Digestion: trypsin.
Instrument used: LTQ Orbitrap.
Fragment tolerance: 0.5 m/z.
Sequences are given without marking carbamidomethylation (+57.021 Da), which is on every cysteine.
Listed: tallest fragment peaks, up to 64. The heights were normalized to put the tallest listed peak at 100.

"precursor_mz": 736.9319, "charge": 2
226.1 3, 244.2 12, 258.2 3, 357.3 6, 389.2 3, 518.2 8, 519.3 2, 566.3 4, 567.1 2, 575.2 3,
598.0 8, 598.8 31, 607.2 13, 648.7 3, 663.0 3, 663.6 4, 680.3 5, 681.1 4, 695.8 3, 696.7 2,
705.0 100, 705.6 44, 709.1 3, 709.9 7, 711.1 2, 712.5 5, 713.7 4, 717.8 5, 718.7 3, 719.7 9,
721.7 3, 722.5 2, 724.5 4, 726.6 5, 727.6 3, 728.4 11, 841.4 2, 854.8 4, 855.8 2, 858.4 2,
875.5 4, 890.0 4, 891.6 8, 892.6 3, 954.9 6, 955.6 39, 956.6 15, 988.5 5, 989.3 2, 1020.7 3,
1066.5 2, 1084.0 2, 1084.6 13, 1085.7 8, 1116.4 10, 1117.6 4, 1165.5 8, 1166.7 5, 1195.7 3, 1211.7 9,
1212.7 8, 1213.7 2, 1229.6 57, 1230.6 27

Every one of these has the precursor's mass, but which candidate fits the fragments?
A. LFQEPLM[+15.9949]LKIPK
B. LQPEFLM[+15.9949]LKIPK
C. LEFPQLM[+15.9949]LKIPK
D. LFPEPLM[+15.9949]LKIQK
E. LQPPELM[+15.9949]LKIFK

A, peptide LFQEPLM[+15.9949]LKIPK.

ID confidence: confident, 99%
What each peak is: y2-H2O+ 226.1 | y2+ 244.2 | y3+ 357.3 | b3+ 389.2 | b4+ 518.2 | b4+ isotope 519.3 | y10-H2O++ 598.0 | y10++ 607.2 | b7-NH3+ 858.4 | b7+ 875.5 | y8+ 955.6 | y8+ isotope 956.6 | b8+ 988.5 | y9-H2O+ 1066.5 | y9+ 1084.6 | y9+ isotope 1085.7 | b9+ 1116.4 | b9+ isotope 1117.6 | y10-NH3+ 1195.7 | b10-H2O+ 1211.7 | b10+ 1229.6 | b10+ isotope 1230.6